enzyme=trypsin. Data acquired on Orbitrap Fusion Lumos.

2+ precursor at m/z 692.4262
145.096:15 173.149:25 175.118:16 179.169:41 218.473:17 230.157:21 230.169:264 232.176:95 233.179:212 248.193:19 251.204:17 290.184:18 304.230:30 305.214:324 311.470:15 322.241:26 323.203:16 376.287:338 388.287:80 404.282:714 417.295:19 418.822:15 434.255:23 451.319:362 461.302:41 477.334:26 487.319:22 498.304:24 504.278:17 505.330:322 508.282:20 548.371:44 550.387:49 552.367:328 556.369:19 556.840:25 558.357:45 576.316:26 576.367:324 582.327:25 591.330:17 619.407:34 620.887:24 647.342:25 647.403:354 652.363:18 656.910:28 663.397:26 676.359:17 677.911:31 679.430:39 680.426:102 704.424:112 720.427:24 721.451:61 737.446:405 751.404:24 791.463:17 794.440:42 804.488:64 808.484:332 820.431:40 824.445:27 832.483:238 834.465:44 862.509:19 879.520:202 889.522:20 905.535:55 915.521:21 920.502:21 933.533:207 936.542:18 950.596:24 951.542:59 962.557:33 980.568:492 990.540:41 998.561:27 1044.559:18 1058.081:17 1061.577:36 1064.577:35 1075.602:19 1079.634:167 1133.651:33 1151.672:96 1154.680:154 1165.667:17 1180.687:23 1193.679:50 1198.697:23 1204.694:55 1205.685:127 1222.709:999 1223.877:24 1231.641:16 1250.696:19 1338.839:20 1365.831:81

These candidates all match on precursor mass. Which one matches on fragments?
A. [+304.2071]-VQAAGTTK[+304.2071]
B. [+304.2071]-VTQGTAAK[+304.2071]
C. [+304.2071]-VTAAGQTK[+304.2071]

C.

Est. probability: 0.99
Fragment matches: 305.214 = tag ion, 376.287 = a1, 404.282 = b1, 451.319 = y1, 477.334 = a2, 487.319 = b2-H2O, 505.330 = b2, 548.371 = a3, 552.367 = y2, 558.357 = b3-H2O, 576.367 = b3, 619.407 = a4, 647.403 = b4, 663.397 = y3-NH3, 680.426 = y3, 704.424 = b5, 720.427 = y4-NH3, 737.446 = y4, 791.463 = y5-NH3, 804.488 = a6, 808.484 = y5, 832.483 = b6, 879.520 = y6, 905.535 = a7, 915.521 = b7-H2O, 933.533 = b7, 962.557 = y7-H2O, 980.568 = y7